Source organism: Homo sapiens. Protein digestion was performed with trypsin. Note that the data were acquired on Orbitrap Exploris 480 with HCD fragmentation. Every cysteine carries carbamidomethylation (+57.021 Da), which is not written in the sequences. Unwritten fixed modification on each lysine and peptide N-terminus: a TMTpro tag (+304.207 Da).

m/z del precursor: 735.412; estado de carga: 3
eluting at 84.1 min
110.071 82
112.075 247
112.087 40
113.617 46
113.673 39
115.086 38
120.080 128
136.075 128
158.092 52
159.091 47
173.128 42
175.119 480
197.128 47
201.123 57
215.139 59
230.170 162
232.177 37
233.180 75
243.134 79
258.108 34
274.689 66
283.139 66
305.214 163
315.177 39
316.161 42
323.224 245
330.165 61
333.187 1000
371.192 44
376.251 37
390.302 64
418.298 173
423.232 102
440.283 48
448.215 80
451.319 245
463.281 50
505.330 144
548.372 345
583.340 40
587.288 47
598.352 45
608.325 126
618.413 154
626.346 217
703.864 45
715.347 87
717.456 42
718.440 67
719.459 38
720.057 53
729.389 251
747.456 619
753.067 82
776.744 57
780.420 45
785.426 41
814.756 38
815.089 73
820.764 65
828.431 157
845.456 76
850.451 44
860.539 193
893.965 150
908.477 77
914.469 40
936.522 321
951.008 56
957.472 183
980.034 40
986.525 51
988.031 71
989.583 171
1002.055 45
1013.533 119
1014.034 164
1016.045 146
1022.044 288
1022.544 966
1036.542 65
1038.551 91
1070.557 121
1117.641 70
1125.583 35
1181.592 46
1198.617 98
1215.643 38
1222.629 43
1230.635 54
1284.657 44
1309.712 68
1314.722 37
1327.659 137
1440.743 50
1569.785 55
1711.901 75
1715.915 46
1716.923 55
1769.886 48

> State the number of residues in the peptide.
Length: 16 residues.

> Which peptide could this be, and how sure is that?
LSLEIEQLELQRDSAR 0.99

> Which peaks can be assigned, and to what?
112.087 imm R-NH3; 158.092 y1-NH3; 173.128 internal-SL-CO; 175.119 y1; 201.123 internal-SL; 215.139 internal-LE-CO; 243.134 internal-LE; 258.108 internal-EQ; 305.214 tag ion; 315.177 y3-H2O; 316.161 y3-NH3; 330.165 internal-SLE; 333.187 y3; 371.192 internal-IEQ; 390.302 a1; 418.298 b1; 423.232 y7++; 448.215 y4; 505.330 b2; 587.288 y5-NH3; 608.325 y10++; 618.413 b3; 715.347 y6-NH3; 719.459 a4; 729.389 y12++; 747.456 b4; 828.431 y7-NH3; 845.456 y7; 850.451 y14++; 860.539 b5; 893.965 y15++; 936.522 b13++; 957.472 y8-NH3; 980.034 b14++; 989.583 b6; 1070.557 y9-NH3; 1117.641 b7; 1198.617 y10-NH3; 1215.643 y10; 1327.659 y11-NH3; 1440.743 y12-NH3; 1569.785 y13-NH3; 1769.886 y15-NH3

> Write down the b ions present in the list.
b1, b2, b3, b4, b5, b6, b7, b13 and b14.

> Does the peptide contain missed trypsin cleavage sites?
1, C-terminal to R12.

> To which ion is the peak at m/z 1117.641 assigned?
m/z: 1117.641 | Ion: b7 | Description: the first 7 residues (LSLEIEQ), charge 1+